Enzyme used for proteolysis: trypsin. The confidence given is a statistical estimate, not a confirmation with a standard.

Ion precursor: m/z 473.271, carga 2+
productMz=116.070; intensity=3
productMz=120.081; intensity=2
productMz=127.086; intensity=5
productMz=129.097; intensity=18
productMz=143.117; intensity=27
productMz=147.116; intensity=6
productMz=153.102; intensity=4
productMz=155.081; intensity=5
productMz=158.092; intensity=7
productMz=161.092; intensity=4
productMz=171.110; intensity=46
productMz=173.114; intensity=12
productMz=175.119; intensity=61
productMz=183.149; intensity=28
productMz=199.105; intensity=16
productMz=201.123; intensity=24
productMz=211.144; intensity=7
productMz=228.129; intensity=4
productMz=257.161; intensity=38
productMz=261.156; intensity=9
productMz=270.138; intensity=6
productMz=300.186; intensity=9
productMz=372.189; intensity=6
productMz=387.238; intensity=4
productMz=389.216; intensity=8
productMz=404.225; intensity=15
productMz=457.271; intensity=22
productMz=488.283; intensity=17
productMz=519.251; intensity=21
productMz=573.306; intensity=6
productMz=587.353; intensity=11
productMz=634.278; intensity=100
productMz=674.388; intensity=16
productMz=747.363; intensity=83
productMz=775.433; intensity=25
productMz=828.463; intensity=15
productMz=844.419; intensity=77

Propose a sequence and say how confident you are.
1. VATSVVQNK [99%]

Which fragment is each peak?
y2 at 261.156 | y3 at 389.216 | y4 at 488.283 | y5 at 587.353 | y6 at 674.388 | y7 at 775.433 | b2 at 171.110 | y3-17 at 372.189 | y8-18 at 828.463 | b2-18 at 153.102 | a2 at 143.117

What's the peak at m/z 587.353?
m/z 587.353 represents y5, namely the last 5 residues (VVQNK), charge 1+.